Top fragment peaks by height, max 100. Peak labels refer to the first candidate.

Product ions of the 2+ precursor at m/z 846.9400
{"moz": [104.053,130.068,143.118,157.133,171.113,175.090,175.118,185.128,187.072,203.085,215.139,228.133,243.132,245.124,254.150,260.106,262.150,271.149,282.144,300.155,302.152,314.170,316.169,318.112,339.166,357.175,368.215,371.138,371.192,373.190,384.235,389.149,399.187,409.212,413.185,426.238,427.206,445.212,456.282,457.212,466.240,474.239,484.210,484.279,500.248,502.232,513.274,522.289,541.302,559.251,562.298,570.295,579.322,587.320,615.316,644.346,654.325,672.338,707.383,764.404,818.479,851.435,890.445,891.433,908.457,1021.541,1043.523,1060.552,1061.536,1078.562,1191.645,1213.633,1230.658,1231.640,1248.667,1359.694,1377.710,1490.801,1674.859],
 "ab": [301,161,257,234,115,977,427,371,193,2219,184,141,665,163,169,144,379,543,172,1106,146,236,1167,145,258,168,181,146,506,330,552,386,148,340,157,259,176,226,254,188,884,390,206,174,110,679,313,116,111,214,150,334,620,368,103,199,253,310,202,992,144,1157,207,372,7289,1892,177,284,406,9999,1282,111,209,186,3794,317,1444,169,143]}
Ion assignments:
ion	m/z
Imm-M	104.053
int GI-CO	143.118
int AL-CO	157.133
int GI	171.113
a2+	175.090
y1+	175.118
int AL	185.128
int EG	187.072
b2+	203.085
int LE-CO	215.139
int GIG	228.133
int LE	243.132
y2-NH3+	245.124
y2+	262.150
int LEG-H2O	282.144
int LEG	300.155
int ALE	314.170
b3+	316.169
int EGIG	357.175
int ALEG	371.192
b4+	445.212
y4+	466.240
a5+	474.239
b5+	502.232
y5-NH3+	562.298
y5+	579.322
y12-H2O++	587.320
b6+	615.316
a7+	644.346
b7-H2O+	654.325
b7+	672.338
y6+	707.383
y7+	764.404
y8+	851.435
y9-H2O+	890.445
y9-NH3+	891.433
y9+	908.457
y10+	1021.541
y11-H2O+	1060.552
y11-NH3+	1061.536
y11+	1078.562
y12+	1191.645
y13-H2O+	1230.658
y13-NH3+	1231.640
y13+	1248.667
y14-H2O+	1359.694
y14+	1377.710
y15+	1490.801
Possible sequences:
* MALEGIGIGSGQLGFSR | 99%
Chemical formula: C73H121N21O23S
Share of listed intensity explained: 87%
Bond coverage: 14 of 16
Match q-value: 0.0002
Measured neutral mass: 1691.865 Da

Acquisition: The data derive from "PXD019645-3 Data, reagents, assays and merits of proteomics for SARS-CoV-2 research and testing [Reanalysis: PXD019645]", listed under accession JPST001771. The sample: material: cells. Digestion protease: trypsin. Data acquired on Orbitrap Fusion Lumos.